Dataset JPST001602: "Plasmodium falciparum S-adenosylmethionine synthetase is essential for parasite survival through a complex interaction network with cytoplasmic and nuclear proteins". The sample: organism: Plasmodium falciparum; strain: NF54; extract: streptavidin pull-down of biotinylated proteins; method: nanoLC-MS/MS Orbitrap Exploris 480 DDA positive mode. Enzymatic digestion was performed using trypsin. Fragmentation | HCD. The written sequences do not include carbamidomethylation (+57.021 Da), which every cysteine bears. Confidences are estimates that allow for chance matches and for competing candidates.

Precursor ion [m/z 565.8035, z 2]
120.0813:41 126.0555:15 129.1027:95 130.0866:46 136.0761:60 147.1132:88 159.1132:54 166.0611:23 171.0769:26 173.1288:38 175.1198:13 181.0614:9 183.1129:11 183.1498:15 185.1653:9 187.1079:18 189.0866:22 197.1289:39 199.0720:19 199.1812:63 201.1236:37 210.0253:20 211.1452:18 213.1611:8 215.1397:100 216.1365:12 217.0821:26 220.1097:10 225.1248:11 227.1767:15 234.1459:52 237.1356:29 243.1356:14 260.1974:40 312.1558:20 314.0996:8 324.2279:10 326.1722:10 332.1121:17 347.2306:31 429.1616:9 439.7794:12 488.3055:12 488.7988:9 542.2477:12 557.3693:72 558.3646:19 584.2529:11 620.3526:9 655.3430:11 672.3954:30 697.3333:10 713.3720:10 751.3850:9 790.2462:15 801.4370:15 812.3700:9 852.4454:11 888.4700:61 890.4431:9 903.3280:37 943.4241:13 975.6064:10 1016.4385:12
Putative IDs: {"ELSEDPIISK": 0.99}
Modifications: none
Theoretical neutral mass: 1129.5867 Da
Precursor error: +5.1 ppm
Bond coverage: 7 of 9
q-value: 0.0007
Observed mass: 1129.592 Da
Peak assignments:
- 129.1027: y1-H2O
- 130.0866: y1-NH3
- 147.1132: y1
- 215.1397: a2
- 216.1365: y2-H2O
- 225.1248: b2-H2O
- 234.1459: y2
- 243.1356: b2
- 312.1558: b3-H2O
- 314.0996: SED-H2O internal
- 324.2279: PII internal
- 326.1722: DPI internal
- 332.1121: SED internal
- 347.2306: y3
- 429.1616: SEDP internal
- 557.3693: y5
- 672.3954: y6
- 801.4370: y7
- 888.4700: y8